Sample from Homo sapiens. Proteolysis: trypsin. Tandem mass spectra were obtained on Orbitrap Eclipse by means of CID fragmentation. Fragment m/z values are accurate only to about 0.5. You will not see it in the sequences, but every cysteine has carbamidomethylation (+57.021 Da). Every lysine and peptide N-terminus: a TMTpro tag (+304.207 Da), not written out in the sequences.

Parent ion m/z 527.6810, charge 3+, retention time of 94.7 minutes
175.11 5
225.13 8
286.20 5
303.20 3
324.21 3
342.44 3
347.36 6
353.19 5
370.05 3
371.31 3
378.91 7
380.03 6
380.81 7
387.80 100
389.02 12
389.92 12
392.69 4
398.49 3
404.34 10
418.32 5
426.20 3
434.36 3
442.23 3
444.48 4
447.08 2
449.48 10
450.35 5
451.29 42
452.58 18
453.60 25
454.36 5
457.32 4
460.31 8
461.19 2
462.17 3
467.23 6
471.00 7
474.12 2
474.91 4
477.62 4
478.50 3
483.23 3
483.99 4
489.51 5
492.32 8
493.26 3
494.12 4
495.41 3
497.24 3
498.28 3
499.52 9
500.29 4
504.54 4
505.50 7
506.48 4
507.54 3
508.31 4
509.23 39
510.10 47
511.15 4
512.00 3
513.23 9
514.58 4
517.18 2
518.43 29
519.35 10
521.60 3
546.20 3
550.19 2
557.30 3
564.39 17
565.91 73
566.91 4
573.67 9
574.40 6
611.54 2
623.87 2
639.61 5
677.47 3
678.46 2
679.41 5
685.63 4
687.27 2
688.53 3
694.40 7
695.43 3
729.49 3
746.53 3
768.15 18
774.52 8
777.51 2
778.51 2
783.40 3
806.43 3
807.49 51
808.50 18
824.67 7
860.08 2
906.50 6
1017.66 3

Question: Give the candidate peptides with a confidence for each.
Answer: FELLPILK (firm, 99%)

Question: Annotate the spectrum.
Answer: y1 (451.29), y2 (564.39), y3 (677.47), y4 (774.52), y4^2+ (387.80), b3 (694.40), b4 (807.49), b4^2+ (404.34), b5^2+ (452.58), b6 (1017.66), b6^2+ (509.23), b3 isotope (695.43), b4 isotope (808.50)

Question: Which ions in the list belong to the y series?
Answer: y1, y2, y3 and y4.

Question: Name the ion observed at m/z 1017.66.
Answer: m/z 1017.66 is b6: the first 6 residues (FELLPI), charge 1+.

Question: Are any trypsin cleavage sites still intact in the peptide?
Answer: None present.

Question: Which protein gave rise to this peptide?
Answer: Zinc finger protein 654 (ZNF654, Q8IZM8), residues 435 to 442.